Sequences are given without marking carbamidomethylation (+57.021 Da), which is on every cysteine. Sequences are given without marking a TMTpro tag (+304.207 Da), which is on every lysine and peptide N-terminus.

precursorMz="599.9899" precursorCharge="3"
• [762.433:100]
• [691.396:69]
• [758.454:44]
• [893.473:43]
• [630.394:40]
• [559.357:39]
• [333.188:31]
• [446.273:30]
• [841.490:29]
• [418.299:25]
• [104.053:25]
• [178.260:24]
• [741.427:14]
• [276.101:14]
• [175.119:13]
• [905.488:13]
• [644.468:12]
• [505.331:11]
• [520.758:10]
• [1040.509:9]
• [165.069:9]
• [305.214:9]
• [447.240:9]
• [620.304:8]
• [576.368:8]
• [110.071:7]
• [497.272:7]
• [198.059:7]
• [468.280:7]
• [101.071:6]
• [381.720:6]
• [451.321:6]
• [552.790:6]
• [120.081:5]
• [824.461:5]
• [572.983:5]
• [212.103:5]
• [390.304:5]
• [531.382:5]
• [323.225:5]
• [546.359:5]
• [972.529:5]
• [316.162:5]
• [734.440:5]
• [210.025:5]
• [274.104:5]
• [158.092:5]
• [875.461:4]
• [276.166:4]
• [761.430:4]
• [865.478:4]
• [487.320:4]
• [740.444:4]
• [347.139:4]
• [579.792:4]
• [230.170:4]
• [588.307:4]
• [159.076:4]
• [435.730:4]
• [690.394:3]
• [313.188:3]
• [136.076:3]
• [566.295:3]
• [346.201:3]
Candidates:
1. ISADAMM[Oxidation]QALLGTR | 0.99
Mods: oxidation on M7 | Precursor error: +1.6 ppm | Share of listed intensity explained: 77% | Bonds covered: 13 of 13 | Source protein: Troponin I, cardiac muscle (Tnni3, P48787) | Residues: 150-163 | Protein's organism: Mus musculus | Order not fixed by the main ion series: none
Identified fragments: [(762.43, "b5"), (691.40, "b4"), (758.45, "y7"), (893.47, "b6"), (630.39, "y6"), (559.36, "y5"), (333.19, "y3"), (446.27, "y4"), (841.49, "y8-CH4SO"), (418.30, "b1"), (104.05, "imm(M)"), (741.43, "y7-NH3"), (276.10, "int(M[Oxidation]Q)"), (175.12, "y1"), (905.49, "y8"), (505.33, "b2"), (1040.51, "b7"), (305.21, "tag ion"), (576.37, "b3"), (101.07, "imm(Q)"), (390.30, "a1"), (972.53, "y9-CH4SO"), (316.16, "y3-NH3"), (734.44, "a5"), (274.10, "int(SAD)"), (158.09, "y1-NH3"), (875.46, "b6-H2O"), (276.17, "y2"), (865.48, "a6"), (487.32, "b2-H2O"), (740.44, "y7-H2O"), (347.14, "int(M[Oxidation]QA)"), (159.08, "int(SA)"), (313.19, "int(QAL)")]

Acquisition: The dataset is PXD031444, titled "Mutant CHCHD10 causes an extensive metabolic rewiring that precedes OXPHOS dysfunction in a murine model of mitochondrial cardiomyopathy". Sample from Mus musculus. Recorded for this sample: material: heart. Protease: trypsin. MS/MS on Orbitrap Fusion Lumos, fragmentation by HCD.